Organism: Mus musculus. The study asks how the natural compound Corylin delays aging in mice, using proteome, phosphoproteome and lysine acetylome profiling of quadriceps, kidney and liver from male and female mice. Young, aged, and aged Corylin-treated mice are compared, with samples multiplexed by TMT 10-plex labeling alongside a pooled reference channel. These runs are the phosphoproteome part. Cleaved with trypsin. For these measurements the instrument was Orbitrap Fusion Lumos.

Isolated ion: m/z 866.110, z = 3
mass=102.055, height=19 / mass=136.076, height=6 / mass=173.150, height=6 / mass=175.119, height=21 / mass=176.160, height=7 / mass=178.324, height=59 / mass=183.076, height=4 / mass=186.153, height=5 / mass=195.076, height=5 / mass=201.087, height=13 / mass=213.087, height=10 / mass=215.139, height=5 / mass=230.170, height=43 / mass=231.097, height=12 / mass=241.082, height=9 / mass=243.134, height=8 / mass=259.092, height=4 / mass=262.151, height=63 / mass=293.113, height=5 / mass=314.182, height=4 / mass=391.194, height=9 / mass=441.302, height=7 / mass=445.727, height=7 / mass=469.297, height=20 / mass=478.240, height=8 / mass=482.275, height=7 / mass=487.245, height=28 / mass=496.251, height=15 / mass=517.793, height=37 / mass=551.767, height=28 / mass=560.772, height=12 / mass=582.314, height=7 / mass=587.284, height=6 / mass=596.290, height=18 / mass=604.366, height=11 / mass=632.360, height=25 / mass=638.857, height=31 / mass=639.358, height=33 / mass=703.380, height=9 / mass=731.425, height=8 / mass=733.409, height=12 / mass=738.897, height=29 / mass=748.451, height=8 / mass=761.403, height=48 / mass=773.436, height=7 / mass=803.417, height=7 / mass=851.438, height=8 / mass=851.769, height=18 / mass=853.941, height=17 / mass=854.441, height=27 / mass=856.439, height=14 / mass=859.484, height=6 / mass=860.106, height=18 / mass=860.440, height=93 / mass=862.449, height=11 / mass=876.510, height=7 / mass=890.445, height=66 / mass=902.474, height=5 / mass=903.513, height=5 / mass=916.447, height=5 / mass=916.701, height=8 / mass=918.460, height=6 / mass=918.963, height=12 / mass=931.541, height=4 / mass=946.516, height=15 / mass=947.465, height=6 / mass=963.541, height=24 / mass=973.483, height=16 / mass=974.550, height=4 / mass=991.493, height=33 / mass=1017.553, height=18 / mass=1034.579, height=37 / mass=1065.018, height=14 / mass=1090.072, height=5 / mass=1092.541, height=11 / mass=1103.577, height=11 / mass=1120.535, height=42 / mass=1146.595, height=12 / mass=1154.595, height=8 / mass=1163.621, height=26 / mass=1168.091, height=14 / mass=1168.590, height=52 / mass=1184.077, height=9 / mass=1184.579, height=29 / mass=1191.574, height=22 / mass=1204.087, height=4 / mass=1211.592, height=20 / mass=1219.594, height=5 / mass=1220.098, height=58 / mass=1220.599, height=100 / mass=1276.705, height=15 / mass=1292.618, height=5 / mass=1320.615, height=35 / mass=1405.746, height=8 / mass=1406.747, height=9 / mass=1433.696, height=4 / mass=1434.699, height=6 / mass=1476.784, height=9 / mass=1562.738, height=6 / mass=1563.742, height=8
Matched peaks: nothing assigned
Possible identities: no reliable match